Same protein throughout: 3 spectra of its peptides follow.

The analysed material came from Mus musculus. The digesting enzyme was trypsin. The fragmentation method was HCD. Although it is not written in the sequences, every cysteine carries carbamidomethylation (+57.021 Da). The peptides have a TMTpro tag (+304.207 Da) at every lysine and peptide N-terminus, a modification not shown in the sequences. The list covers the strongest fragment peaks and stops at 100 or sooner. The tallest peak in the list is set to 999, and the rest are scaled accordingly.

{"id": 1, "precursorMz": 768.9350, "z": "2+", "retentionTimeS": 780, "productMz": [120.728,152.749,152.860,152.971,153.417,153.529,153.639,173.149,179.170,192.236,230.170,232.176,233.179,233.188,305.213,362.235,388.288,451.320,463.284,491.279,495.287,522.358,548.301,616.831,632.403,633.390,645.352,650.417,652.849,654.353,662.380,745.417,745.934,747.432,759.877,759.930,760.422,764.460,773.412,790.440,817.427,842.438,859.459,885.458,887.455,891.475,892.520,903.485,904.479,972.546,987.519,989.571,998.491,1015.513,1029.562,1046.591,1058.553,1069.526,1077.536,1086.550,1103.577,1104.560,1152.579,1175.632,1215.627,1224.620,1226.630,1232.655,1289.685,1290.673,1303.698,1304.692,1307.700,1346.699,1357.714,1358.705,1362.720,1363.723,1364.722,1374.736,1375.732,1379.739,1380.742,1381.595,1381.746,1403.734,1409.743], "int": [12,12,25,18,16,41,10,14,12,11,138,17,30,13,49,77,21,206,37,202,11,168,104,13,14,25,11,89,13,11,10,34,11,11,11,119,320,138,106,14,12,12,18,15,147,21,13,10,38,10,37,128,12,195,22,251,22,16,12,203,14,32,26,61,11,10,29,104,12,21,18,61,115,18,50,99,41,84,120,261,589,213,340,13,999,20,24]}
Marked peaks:
whole tag	305.213
b1	362.235
y1	451.320
a2	463.284
b2	491.279
y6++	495.287
y2	522.358
b3	548.301
y3-H2O	632.403
y3-NH3	633.390
b4	645.352
y3	650.417
a5	745.417
y4-NH3	747.432
prec-H2O++	759.930
prec-NH3++	760.422
y4	764.460
b5	773.412
a6	859.459
b6	887.455
y5	892.520
y6-NH3	972.546
a7	987.519
y6	989.571
b7-NH3	998.491
b7	1015.513
y7-NH3	1029.562
y7	1046.591
a8	1058.553
b8-NH3	1069.526
b8	1086.550
y8	1175.632
Suggested sequence: GEGPQNQAK, probability 99%

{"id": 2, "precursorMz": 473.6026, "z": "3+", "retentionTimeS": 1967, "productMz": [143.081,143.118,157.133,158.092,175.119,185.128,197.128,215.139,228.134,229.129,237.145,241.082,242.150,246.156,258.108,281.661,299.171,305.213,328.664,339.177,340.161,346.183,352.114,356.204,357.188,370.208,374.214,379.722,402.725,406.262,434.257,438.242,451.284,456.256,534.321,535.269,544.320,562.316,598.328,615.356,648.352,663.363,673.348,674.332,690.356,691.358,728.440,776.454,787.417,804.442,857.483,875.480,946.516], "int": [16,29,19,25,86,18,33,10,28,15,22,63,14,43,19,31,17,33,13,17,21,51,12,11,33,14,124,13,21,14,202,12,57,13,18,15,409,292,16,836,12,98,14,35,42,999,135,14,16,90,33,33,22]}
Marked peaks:
AA internal	143.081
IA-CO internal	157.133
y1-NH3	158.092
y1	175.119
IA internal	185.128
VQ internal	228.134
y2-NH3	229.129
y4++	237.145
AAV internal	242.150
y2	246.156
QE internal	258.108
AVQ internal	299.171
whole tag	305.213
y3-H2O	356.204
y3-NH3	357.188
AAVQ internal	370.208
y3	374.214
a1	406.262
b1	434.257
y4-NH3	456.256
a2	534.321
y5	544.320
b2	562.316
y6-NH3	598.328
y6	615.356
a3	663.363
b3-H2O	673.348
b3-NH3	674.332
b3	691.358
y7	728.440
b4-NH3	787.417
b4	804.442
y8	857.483
b5	875.480
b6	946.516
Suggested sequence: EQEIAAVQAR, probability 99%

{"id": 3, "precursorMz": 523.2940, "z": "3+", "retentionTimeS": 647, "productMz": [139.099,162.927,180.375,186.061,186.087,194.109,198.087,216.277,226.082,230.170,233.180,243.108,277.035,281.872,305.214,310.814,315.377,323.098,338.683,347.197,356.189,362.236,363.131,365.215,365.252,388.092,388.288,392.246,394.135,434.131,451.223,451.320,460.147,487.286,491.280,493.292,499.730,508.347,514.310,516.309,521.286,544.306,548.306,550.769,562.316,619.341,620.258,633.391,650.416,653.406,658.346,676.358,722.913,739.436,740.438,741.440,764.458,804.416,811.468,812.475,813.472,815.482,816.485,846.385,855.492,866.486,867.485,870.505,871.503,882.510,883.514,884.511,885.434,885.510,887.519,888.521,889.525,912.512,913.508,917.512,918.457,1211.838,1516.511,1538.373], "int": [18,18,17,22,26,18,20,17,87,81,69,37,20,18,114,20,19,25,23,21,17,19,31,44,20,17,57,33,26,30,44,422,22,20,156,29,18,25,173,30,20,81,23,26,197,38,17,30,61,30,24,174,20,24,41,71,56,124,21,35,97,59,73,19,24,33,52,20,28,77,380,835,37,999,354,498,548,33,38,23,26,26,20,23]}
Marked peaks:
whole tag	305.214
b1	362.236
y1	451.320
b2	491.280
b3-H2O	544.306
b3	562.316
y3-NH3	633.391
y3	650.416
b4-H2O	658.346
b4	676.358
y4	764.458
b5	804.416
b6	918.457
Suggested sequence: GEANQNQAK, probability 99%

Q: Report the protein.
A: Ribosome-binding protein 1 (Rrbp1, Q99PL5).